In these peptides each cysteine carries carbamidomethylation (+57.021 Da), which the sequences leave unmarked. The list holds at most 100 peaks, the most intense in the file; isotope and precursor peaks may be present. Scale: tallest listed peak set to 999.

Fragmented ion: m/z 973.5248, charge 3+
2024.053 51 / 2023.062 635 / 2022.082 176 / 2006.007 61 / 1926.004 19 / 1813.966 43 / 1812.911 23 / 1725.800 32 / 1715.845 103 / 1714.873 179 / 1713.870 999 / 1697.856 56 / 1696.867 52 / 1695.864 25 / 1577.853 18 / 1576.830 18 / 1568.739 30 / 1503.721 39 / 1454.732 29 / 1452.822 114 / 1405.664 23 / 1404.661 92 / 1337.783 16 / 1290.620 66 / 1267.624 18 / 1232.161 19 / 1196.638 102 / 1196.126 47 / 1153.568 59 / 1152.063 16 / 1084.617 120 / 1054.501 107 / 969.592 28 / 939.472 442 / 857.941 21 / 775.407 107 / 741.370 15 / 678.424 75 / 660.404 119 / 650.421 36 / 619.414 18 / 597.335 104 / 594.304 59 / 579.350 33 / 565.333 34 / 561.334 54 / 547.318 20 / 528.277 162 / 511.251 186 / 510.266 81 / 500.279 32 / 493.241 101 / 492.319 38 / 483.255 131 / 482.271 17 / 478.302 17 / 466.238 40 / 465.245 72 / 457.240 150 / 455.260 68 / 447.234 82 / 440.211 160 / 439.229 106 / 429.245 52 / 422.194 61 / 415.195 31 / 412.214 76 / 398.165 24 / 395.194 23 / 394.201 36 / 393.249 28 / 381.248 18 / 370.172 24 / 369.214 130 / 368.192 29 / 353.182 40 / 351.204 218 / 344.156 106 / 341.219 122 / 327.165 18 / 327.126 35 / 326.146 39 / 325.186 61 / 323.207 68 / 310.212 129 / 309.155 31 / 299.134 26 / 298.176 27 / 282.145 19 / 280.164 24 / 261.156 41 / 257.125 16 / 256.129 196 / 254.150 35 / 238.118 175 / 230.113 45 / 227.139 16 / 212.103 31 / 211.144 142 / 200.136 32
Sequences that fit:
1. SAANLAPASIPLVPLVNHVDPTFFWNK, probability 99%
Modifications: none; Elemental formula: C138H208N34O36; Precursor mass error: +1.2 ppm; Explained intensity: 66%; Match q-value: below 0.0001; Protein match: Uncharacterized protein (SMACR_04020, A0A8S8ZQE1); Protein's organism: Sordaria macrospora; Order not fixed by the main ion series: S1-A3, P7-I10, P14-L15, P21-T22, N26-K27
Peak annotations:
* 211.144 = IP internal
* 212.103 = b3-H2O
* 230.113 = b3
* 238.118 = PAS-H2O internal
* 256.129 = PAS internal
* 257.125 = AAN internal
* 261.156 = y2
* 280.164 = SIP-H2O internal
* 298.176 = SIP internal
* 310.212 = PLV internal
* 326.146 = b4-H2O
* 327.126 = b4-NH3
* 327.165 = APAS internal
* 344.156 = b4
* 369.214 = PASI internal
* 429.245 = a5
* 439.229 = b5-H2O
* 440.211 = b5-NH3
* 447.234 = y3
* 457.240 = b5
* 493.241 = PTFF internal
* 500.279 = a6
* 510.266 = b6-H2O
* 511.251 = b6-NH3
* 528.277 = b6
* 579.350 = PASIPL internal
* 594.304 = y4
* 619.414 = PLVPLV internal
* 741.370 = y5
* 939.472 = y7
* 1054.501 = y8
* 1153.568 = y9
* 1196.126 = y21++
* 1196.638 = y21++ iso1
* 1290.620 = y10
* 1404.661 = y11
* 1405.664 = y11 iso1
* 1503.721 = y12
* 1695.864 = y14-H2O
* 1696.867 = y14-NH3
* 1697.856 = y14-NH3 iso1
* 1713.870 = y14
* 1714.873 = y14 iso1
* 1812.911 = y15
* 1926.004 = y16
* 2023.062 = y17
* 2024.053 = y17 iso1

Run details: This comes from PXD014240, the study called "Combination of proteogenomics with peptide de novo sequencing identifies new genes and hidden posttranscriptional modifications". The sample was obtained from Sordaria macrospora. Conditions of this sample: strain: R19027 (wild type); genotype: wild type; genome: PRJNA391581; material: mycelium; time: 7 days; medium: BMM liquid medium; method: trypsin digestion, pH 8. The proteins underwent trypsin digestion.